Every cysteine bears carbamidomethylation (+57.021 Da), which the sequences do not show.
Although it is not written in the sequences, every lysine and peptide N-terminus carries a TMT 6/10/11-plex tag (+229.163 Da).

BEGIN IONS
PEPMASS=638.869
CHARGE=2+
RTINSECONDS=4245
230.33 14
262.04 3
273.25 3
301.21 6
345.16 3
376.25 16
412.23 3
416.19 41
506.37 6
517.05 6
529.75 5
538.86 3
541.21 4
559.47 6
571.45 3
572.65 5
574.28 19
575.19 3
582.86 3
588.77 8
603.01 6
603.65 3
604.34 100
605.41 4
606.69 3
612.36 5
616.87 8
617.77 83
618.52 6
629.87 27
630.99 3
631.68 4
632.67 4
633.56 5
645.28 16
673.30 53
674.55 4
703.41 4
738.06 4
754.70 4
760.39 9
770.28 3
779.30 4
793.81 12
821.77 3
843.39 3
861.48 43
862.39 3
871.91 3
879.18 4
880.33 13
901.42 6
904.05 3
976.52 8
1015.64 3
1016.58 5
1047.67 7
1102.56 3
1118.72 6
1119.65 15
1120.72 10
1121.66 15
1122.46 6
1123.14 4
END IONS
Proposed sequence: ADTGVPMK
Match confidence: near certain
Calculated monoisotopic mass: 1275.7263 Da
Intensity explained: 53%
Backbone bonds with an ion: 6 of 7
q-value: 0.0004
Protein: Cilia- and flagella-associated protein 251 (PAPYR_10150, A0ABQ8U6I6)
Observed mass: 1275.723 Da
Stretches of unproven order: P6-M7
Annotated peaks:
mz,ion
376.25,y1 +K
604.34,y3 +PM
703.41,y4 +V
760.39,y5 +G
861.48,y6 +T
976.52,y7 +D
301.21,b1 +A
416.19,b2 +D
574.28,b4 +TG
673.30,b5 +V
901.42,b7 +PM
843.39,y6-H2O
273.25,a1
645.28,a5
629.87,precursor-H2O++
575.19,b4 isotope
605.41,y3 isotope
862.39,y6 isotope

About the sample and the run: The material is from Paratrimastix pyriformis. Recorded for this sample: material: cells; tmt channels: differential centrifugation subcellular fractions (LOPIT). For digestion, trypsin was used. Peptides were fragmented with CID and the spectra were recorded on Orbitrap Fusion. Fragment m/z values are accurate only to about 0.5.